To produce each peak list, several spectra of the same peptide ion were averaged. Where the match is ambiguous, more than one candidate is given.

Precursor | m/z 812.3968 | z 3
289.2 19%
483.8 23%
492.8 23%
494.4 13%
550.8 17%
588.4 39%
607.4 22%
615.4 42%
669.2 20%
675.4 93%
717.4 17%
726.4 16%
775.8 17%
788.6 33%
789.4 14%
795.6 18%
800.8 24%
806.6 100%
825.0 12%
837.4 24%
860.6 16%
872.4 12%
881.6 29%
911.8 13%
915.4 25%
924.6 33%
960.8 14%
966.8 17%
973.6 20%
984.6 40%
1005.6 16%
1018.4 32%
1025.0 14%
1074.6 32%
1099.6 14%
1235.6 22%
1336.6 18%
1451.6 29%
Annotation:
mz,ion
289.2,y2
588.4,y5
675.4,y6
788.6,y7
984.6,y9
492.8,y9^2+
1099.6,y10
860.6,y15^2+
615.4,b5
973.6,b8
1235.6,b10
1336.6,b11
669.2,b11^2+
1451.6,b12
726.4,b12^2+
924.6,b16^2+
717.4,b12-H2O^2+
915.4,b16-H2O^2+
806.6,p-H2O^3+
789.4,y7 13C
Potential peptides:
1. LVC[+57.0215]ELTEQDFTDPVLSDALNR (firm, 99%)
Monoisotopic mass: 2434.1686 Da
Explained intensity: 65%
Cleavages seen: 10 of 20

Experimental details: Organism of origin: Danio rerio. Fragmentation technique: CID. MS2 resolution: low (0.5 m/z tolerance).